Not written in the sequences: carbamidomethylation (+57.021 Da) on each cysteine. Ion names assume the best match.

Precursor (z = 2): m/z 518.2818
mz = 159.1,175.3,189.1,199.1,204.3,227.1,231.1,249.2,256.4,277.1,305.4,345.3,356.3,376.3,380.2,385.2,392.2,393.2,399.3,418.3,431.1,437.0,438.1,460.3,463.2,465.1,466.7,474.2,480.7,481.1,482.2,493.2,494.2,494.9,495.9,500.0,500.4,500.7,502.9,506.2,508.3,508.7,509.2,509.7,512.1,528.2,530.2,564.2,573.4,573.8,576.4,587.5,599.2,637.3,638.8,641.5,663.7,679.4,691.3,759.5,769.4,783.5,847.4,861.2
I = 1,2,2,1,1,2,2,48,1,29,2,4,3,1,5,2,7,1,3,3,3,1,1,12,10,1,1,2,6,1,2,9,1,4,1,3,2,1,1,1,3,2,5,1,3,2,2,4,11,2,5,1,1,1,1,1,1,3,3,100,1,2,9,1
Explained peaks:
175.3	y1
249.2	a2
277.1	b2
345.3	y3
380.2	y6(2+)
460.3	y4
463.2	b3
573.4	y5
576.4	b4
691.3	b5
759.5	y6
Peptide: YIWLDGIR - 0.99
Modified residues: none | Calculated monoisotopic mass: 1034.5549 Da | Backbone bonds with an ion: 5 of 7 | Protein match: SnoaL-like domain-containing protein (AB1Y20_008297, A0AB34ITS8) | Taxon: Prymnesium parvum | Observed mass: 1034.549 Da | Stretches of unproven order: Y1-I2, G6-I7

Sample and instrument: The sample is from Prymnesium parvum. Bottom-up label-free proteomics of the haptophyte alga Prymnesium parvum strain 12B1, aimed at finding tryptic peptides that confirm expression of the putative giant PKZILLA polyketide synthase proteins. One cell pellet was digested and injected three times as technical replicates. Experimental condition: strain: 12B1; material: lyophilized cell pellet; extract: tryptic peptides (urea/SDS lysate). Peptides were generated by digestion with trypsin. How were the spectra acquired? On Orbitrap Fusion, using CID. Fragments were measured at unit resolution, so match them within 0.5 m/z.